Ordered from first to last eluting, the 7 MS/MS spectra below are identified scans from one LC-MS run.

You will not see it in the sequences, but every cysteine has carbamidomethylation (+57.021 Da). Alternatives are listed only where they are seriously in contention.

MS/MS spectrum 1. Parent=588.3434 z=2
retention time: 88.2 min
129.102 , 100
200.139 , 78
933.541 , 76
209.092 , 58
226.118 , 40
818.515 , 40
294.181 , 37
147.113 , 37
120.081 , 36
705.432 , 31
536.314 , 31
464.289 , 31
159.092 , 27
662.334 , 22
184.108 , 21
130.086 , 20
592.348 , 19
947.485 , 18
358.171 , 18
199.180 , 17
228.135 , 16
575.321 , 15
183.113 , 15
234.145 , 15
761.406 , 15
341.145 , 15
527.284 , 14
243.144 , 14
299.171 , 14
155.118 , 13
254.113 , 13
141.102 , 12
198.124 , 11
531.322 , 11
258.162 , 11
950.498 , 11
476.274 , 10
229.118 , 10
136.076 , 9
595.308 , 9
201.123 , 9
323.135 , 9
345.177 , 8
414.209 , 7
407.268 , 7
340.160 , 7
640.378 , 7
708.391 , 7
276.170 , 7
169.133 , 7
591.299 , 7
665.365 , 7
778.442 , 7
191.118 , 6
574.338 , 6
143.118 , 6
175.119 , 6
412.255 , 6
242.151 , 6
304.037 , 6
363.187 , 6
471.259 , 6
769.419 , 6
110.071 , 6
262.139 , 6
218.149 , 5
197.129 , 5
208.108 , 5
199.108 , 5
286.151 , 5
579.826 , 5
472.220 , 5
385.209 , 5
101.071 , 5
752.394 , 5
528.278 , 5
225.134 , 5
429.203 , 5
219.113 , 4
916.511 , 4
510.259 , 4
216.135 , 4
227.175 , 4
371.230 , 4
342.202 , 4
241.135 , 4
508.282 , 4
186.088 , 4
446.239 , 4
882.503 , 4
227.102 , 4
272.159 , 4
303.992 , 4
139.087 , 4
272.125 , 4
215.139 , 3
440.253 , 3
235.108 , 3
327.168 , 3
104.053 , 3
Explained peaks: imm(Q) 101.071, imm(F) 120.081, y1-H2O 129.102, y1-NH3 130.086, y1 147.113, b2-H2O 225.134, b2-NH3 226.118, b2 243.144, y2-H2O 276.170, y2 294.181, internal-LQG 299.171, b3-H2O 340.160, b3-NH3 341.145, internal-DLL 342.202, b3 358.171, b7^2 385.209, y3 407.268, internal-LLQG 412.255, internal-QGLF 446.239, y4 464.289, b4 471.259, y9^2 531.322, y5-NH3 575.321, precursor-NH3^2 579.826, y5 592.348, y6 705.432, b7-NH3 752.394, b7 769.419, y7 818.515, b8 882.503, y8-NH3 916.511, y8 933.541
Possible sequences:
- NKDLLQGLFK [almost certain]
Share of listed intensity explained: 48%
Taxon: Helicobacter cinaedi
Order taken from the database: none
Another precursor seems to contribute: NIWVADIESK, charge 2, m/z 587.81; its peaks: b2 228.135, y2 234.145, y3 363.187, y4 476.274, y5 591.299, y6 662.334, y7 761.406, y8 947.485

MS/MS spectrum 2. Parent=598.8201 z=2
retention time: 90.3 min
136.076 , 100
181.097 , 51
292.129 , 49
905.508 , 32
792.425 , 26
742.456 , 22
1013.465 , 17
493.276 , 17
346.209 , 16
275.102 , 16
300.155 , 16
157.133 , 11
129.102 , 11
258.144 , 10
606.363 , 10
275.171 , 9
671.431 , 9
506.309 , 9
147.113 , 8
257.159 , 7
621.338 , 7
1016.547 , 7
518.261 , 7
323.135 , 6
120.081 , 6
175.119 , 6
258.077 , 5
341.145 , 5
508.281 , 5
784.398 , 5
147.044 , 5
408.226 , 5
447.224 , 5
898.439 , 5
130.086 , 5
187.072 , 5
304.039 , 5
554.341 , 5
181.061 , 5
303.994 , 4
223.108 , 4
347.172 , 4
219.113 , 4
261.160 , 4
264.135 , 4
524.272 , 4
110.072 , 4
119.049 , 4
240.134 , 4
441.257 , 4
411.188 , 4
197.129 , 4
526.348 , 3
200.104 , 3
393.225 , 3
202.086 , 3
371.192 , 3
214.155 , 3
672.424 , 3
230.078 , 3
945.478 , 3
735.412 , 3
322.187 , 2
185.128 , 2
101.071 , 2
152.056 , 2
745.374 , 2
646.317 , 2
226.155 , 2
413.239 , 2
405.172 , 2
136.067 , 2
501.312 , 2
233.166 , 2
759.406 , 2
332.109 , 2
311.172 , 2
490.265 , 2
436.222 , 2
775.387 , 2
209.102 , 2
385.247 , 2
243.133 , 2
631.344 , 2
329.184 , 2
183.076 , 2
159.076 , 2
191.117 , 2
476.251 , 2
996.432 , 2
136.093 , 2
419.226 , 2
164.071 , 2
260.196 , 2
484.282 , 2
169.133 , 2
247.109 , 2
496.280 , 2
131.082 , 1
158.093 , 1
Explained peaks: imm(Q) 101.071, imm(F) 120.081, y1-H2O 129.102, y1-NH3 130.086, imm(Y) 136.076, y1 147.113, internal-GE-CO 159.076, internal-GE 187.072, internal-FA-CO 191.117, internal-AQ 200.104, internal-FA 219.113, internal-IF-CO 233.166, internal-EI 243.133, y2-H2O 257.159, y2-NH3 258.144, internal-IF 261.160, a2 264.135, b2-NH3 275.102, y2 275.171, b2 292.129, internal-IGE 300.155, y3-NH3 329.184, y3 346.209, internal-FAQ 347.172, internal-IGEI 413.239, internal-GEIF 447.224, y4-NH3 476.251, y4 493.276, y9-H2O^2 508.281, y5 606.363, y7 792.425, y8 905.508, y9-NH3 1016.547
Possible sequences:
- YQIGEIFAQK [almost certain]
Share of listed intensity explained: 56%
Order taken from the database: Y1-Q2, G4-E5

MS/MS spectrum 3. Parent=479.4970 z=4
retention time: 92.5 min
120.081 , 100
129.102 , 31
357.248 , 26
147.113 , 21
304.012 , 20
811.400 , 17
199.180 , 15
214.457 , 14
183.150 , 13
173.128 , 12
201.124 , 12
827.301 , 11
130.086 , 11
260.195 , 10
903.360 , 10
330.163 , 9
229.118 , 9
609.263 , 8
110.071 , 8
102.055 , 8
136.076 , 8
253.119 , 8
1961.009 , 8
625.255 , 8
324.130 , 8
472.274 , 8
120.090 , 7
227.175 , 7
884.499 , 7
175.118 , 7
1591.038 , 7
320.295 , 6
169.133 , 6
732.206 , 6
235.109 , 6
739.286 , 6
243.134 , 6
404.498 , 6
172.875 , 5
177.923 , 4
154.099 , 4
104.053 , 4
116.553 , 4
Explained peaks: imm(E) 102.055, imm(M) 104.053, imm(H) 110.071, imm(F) 120.081, y1-H2O 129.102, y1-NH3 130.086, y1 147.113, internal-II-CO 199.180, internal-ID-CO 201.124, internal-II 227.175, internal-ID 229.118, y2 260.195, b3 324.130, y3 357.248, y4 472.274, b11^2 609.263, b6 625.255, y8 884.499, b8 903.360
Possible sequences:
- GEHVDSMFKEGIIDPLK [almost certain]
Share of listed intensity explained: 61%
Taxon: Helicobacter cinaedi
Order taken from the database: G1-H3, V4-S6, M7-F8, E10-G11

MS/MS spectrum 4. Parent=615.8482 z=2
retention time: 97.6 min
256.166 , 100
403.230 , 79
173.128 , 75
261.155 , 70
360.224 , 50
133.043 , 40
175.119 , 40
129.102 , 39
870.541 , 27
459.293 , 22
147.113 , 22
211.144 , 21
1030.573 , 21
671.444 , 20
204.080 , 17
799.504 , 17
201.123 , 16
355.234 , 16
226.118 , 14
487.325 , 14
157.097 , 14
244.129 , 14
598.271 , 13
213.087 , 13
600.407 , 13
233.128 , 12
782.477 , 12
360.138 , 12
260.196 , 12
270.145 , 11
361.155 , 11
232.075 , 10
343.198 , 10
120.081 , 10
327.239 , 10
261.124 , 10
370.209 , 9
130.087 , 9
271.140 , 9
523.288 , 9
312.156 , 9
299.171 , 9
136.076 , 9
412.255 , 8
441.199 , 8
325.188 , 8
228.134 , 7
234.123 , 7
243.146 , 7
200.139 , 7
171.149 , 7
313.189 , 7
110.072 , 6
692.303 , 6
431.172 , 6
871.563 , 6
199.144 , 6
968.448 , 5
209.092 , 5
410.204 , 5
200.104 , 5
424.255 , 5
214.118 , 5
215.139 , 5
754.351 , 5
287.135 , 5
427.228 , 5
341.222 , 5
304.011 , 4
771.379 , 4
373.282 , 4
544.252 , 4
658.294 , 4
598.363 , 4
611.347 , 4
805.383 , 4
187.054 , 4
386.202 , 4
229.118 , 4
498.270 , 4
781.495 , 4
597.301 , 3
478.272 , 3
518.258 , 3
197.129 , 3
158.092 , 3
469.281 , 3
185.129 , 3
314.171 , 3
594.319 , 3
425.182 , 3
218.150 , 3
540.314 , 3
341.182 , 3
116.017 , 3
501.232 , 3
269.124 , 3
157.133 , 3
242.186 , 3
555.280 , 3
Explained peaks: y1-H2O 129.102, y1-NH3 130.087, imm(C(cam)) 133.043, y1 147.113, a2 173.128, b2 201.123, y2-H2O 242.186, y2 260.196, internal-AQA 271.140, internal-ALN 299.171, internal-QAL 313.189, b3 361.155, y3 373.282, internal-ALNI 412.255, internal-QALN 427.228, internal-CAQA 431.172, y4 487.325, y5 600.407, y6 671.444, y7-NH3 782.477, y7 799.504, y8 870.541, y9 1030.573
Possible sequences:
- SLCAQALNILK [almost certain]
Share of listed intensity explained: 32%
Order taken from the database: S1-L2

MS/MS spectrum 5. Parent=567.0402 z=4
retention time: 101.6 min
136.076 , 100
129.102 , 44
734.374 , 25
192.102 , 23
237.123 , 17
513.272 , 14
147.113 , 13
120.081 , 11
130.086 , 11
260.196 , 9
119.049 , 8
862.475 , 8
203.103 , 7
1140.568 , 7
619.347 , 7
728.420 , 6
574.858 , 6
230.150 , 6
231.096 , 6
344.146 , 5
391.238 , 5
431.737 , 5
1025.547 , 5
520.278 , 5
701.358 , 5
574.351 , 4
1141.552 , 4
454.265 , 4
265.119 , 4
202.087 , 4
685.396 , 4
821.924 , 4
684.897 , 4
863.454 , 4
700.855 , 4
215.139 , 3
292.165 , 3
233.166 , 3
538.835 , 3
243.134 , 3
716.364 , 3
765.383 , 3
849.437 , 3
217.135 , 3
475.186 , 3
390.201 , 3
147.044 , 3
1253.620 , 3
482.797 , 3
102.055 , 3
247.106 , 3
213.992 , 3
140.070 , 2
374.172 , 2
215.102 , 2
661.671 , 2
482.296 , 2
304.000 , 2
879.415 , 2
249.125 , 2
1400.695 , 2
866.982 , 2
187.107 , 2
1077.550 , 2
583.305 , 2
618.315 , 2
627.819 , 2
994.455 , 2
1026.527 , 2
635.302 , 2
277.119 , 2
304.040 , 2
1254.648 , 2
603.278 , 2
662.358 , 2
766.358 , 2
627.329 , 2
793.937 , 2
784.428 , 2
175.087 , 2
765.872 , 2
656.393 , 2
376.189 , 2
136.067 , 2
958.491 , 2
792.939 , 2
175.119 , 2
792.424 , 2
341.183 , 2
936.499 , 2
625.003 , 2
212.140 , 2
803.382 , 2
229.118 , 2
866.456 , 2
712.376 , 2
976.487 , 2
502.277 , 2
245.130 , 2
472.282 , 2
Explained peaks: imm(E) 102.055, imm(F) 120.081, y1-H2O 129.102, y1-NH3 130.086, imm(Y) 136.076, y1 147.113, internal-DV-CO 187.107, internal-TE-CO 203.103, internal-TK-H2O 212.140, internal-DV 215.102, internal-LE-CO 215.139, internal-ML-CO 217.135, internal-ID 229.118, internal-TK 230.150, internal-TE 231.096, a2 237.123, internal-LE 243.134, internal-ML 245.130, b2-H2O 247.106, internal-EF-CO 249.125, y2 260.196, b2 265.119, internal-EF 277.119, internal-YK 292.165, internal-DVE 344.146, internal-EML 374.172, internal-FID 376.189, internal-LEF 390.201, y3 391.238, y7^2 431.737, internal-DVEM 475.186, y4-H2O 502.277, y8^2 513.272, y4 520.278, y10-H2O^2 618.315, y5 619.347, y10^2 627.329, y11^2 700.855, y17^3 701.358, y6-H2O 716.364, y6 734.374, y12^2 765.383, y13^2 821.924, y7 862.475, y15^2 936.499, b16-H2O^2 994.455, y8 1025.547, y9 1140.568, y10 1253.620, y11 1400.695
Possible sequences:
- YTETKLEFIDYKDVEMLK [almost certain]
Share of listed intensity explained: 71%
Taxon: Helicobacter cinaedi
Order taken from the database: T4-K5

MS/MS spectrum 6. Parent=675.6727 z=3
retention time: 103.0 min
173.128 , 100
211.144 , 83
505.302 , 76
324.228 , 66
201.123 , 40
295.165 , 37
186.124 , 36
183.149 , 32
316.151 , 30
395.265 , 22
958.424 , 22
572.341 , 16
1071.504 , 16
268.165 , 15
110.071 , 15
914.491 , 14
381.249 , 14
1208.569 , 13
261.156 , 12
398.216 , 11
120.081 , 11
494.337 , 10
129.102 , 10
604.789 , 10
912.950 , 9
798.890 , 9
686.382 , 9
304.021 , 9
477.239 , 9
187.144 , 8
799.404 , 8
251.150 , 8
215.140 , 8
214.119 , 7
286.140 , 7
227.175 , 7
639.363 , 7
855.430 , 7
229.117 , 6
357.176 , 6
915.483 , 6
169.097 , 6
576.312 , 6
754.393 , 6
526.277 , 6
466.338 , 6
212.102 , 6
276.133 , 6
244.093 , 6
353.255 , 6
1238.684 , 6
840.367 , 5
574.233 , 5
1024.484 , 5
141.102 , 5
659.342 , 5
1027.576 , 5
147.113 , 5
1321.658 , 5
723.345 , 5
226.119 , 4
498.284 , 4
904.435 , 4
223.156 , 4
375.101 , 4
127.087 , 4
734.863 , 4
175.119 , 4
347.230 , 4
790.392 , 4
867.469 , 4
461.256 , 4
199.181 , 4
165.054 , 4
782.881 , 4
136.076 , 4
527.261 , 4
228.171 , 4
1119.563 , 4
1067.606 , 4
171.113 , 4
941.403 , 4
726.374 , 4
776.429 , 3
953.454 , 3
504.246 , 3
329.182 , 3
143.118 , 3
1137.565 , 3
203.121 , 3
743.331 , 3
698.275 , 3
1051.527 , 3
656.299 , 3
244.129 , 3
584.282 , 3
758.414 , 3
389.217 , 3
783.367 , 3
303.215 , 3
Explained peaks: imm(H) 110.071, imm(F) 120.081, y1-H2O 129.102, y1 147.113, a2 173.128, b2 201.123, y2-NH3 244.129, y2 261.156, internal-GAF 276.133, internal-DLG 286.140, b3 316.151, internal-ISQ 329.182, internal-DLGA 357.176, internal-LGAF 389.217, y3 398.216, y4 527.261, y10^2 604.789, y5 656.299, y12^2 734.863, y6 743.331, y14^2 798.890, y15^2 855.430, y16-NH3^2 904.435, y16^2 912.950, y8-NH3 941.403, y8 958.424, y9 1071.504, y10 1208.569, y11 1321.658
Possible sequences:
- SLDLGAFLHISQSEEHNK [almost certain]
Share of listed intensity explained: 34%
Taxon: Helicobacter cinaedi
Order taken from the database: S1-L2, G5-A6, S11-Q12

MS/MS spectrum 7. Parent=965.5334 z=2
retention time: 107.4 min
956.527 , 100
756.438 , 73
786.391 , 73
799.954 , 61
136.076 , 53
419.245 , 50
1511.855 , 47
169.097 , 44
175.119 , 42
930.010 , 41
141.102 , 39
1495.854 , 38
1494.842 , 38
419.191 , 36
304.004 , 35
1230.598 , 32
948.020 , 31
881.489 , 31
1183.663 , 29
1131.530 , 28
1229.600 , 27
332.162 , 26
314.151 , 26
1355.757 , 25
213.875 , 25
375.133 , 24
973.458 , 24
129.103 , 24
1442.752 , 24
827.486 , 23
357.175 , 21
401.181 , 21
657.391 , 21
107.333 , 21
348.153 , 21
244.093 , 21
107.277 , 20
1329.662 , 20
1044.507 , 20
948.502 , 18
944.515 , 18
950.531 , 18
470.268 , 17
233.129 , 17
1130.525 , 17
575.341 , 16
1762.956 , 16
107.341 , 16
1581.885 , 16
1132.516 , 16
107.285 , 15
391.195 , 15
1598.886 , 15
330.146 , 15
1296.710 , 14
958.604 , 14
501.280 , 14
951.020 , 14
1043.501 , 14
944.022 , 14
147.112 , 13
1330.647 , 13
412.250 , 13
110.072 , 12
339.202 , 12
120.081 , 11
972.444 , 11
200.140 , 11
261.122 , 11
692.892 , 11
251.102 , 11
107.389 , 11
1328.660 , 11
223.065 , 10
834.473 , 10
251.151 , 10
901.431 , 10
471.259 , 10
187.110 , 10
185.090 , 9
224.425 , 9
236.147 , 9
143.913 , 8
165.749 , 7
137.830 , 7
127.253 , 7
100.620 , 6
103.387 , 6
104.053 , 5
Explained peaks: imm(F) 120.081, imm(Y) 136.076, a2 141.102, b2 169.097, y1 175.119, internal-SP 185.090, internal-PY-CO 233.129, internal-NE 244.093, internal-YS 251.102, internal-PY 261.122, b3-H2O 314.151, internal-PYS-H2O 330.146, b3 332.162, internal-PYS 348.153, internal-LNE 357.175, a4 391.195, b4-H2O 401.181, b4 419.191, y3 419.245, y4 575.341, y11^2 657.391, y13^2 756.438, y14^2 799.954, y7-NH3 827.486, y15^2 881.489, y16^2 930.010, precursor-H2O^2 956.527, b9 973.458, y10-NH3 1183.663, y13-NH3 1494.842, y13-NH3 M+1 1495.854, y13 1511.855, y14-NH3 1581.885, y14 1598.886
Possible sequences:
- APYSPTLNELAVVRPFR [almost certain]
Share of listed intensity explained: 54%
Taxon: Helicobacter cinaedi
Order taken from the database: P5-T6, L7-E9, L10-V13, P15-F16

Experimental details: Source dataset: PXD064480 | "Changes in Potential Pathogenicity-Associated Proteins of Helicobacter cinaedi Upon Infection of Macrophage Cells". Sample species: Helicobacter cinaedi CCUG 18818 = ATCC BAA-847. Proteome of Helicobacter cinaedi strain BAA-847 was profiled under standard culture conditions and after 24 h infection of M1-type macrophages derived from donor blood, to find proteins linked to pathogenicity and foam cell formation. Sample conditions: strain: ATCC BAA-847. The proteins were cleaved with trypsin. Run on Q Exactive HF.